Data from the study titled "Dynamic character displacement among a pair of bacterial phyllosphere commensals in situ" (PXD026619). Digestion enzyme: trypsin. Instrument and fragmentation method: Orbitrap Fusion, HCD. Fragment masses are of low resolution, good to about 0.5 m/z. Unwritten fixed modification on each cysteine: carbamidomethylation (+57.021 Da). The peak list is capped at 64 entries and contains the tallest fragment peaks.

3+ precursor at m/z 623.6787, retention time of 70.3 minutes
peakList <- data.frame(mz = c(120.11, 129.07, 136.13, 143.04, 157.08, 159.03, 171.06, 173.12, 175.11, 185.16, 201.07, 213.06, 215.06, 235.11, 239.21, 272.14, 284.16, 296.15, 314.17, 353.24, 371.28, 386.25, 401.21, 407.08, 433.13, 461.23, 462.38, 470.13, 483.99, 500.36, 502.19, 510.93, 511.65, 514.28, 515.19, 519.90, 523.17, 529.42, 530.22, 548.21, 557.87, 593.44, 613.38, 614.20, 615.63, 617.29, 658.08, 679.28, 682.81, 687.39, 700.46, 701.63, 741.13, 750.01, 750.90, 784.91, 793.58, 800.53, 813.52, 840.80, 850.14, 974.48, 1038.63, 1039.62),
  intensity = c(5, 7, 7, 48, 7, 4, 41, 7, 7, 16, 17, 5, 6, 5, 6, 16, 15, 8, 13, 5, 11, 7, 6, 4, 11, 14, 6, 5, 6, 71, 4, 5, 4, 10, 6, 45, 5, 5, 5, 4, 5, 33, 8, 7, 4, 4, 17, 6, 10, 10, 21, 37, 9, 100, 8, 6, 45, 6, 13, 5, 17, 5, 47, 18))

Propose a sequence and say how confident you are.
AVLSPSEFPQLSVKNPR
Confidence: 0.99

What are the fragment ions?
175.11 -> y(1), 272.14 -> y(2), 386.25 -> y(3), 514.28 -> y(4), 613.38 -> y(5), 700.46 -> y(6), 813.52 -> y(7), 1038.63 -> y(9), 519.90 -> y(9)^2+, 593.44 -> y(10)^2+, 658.08 -> y(11)^2+, 701.63 -> y(12)^2+, 750.01 -> y(13)^2+, 500.36 -> y(13)^3+, 793.58 -> y(14)^2+, 850.14 -> y(15)^2+, 171.06 -> b(2), 284.16 -> b(3), 371.28 -> b(4), 157.08 -> y(1)-H2O, 741.13 -> y(13)-H2O^2+, 353.24 -> b(4)-H2O, 143.04 -> a(2), 120.11 -> immonium F, 1039.62 -> y(9) M+1

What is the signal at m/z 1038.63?
m/z 1038.63 is due to y(9), that is, the last 9 residues (PQLSVKNPR), charge 1+.

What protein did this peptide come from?
Glycoside hydrolase family 2 (HKX05_11200, A0A7Y7QVW3, Sphingomonas sanguinis), residues 532 to 548; the same sequence is also encoded elsewhere (other genes: 2).

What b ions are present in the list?
b2, b3 and b4.

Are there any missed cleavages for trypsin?
1 in total, after K14.